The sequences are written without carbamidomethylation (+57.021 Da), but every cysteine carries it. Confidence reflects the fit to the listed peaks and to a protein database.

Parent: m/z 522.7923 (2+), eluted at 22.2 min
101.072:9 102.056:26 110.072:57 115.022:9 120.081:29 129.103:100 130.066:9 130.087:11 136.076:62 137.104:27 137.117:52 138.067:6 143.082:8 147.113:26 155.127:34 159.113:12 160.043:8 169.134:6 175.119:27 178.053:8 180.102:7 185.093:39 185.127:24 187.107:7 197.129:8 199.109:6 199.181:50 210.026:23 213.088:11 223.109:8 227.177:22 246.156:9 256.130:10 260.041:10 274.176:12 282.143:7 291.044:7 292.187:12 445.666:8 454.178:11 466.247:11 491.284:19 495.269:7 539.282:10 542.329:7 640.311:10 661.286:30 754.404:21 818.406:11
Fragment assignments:
102.06 → imm E
110.07 → imm H
137.12 → y1-H2O
155.13 → y1
199.18 → a2
227.18 → b2
274.18 → y2-H2O
292.19 → y2
466.25 → y7(2+)
542.33 → y4
640.31 → b5
754.40 → y6-CH4SO
818.41 → y6
Leading candidate: ILM(ox)EHIHK(+8)
Posterior probability: 90%
PTMs: oxidation on M3 and a heavy SILAC label on K8
Molecular formula: C40[13C]6H77N11[15N]2O12S
Theoretical neutral mass: 1043.5677 Da
Precursor error: +2.2 ppm
Backbone bonds with an ion: 6 of 7
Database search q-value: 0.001
Measured neutral mass: 1043.570 Da

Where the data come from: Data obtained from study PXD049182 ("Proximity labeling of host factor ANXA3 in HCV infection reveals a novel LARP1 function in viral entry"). Experimental condition: organism: Homo sapiens; hepatitis C virus; strain: Huh7.5; material: cell lysate streptavidin pull-down; extract: biotinylated proteins, streptavidin enrichment, in-gel trypsin digest. Protease used: trypsin. Note that the data were acquired on Q Exactive with HCD fragmentation.